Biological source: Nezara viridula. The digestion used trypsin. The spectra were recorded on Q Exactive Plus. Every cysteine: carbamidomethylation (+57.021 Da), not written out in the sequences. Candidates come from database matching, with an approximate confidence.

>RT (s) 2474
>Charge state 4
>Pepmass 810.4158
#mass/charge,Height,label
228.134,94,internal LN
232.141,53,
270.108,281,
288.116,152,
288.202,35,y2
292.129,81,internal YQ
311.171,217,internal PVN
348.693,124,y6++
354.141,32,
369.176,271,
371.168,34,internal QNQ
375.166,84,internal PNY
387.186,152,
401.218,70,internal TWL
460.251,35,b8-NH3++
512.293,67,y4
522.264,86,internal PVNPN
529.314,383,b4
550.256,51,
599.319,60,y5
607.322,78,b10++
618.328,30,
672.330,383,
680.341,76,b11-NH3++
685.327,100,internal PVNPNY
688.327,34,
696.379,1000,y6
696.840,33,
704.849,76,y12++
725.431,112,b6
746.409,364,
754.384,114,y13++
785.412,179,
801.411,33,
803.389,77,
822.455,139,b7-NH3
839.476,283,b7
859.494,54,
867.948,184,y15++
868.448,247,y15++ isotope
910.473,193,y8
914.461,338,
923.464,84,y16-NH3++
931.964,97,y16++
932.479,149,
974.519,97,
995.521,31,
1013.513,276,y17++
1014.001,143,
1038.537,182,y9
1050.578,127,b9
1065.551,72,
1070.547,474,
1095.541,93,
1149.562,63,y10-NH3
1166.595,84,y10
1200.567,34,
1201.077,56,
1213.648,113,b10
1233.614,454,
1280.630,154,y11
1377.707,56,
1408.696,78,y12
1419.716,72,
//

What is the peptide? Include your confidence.
  KTWLPVNPNYYQLNVQNQQVDPSSHLR | 99%

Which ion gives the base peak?
The annotation at m/z 696.379 is y6, which stands for the last 6 residues (PSSHLR), charge 1+.

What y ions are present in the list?
y2, y4, y5, y6, y8, y9, y10, y11, y12, y13, y15, y16 and y17.

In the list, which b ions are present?
b4, b6, b7, b9 and b10.

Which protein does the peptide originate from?
alpha-glucosidase (NEZAVI_LOCUS11507, A0A9P0MRX4), residues 433 to 459.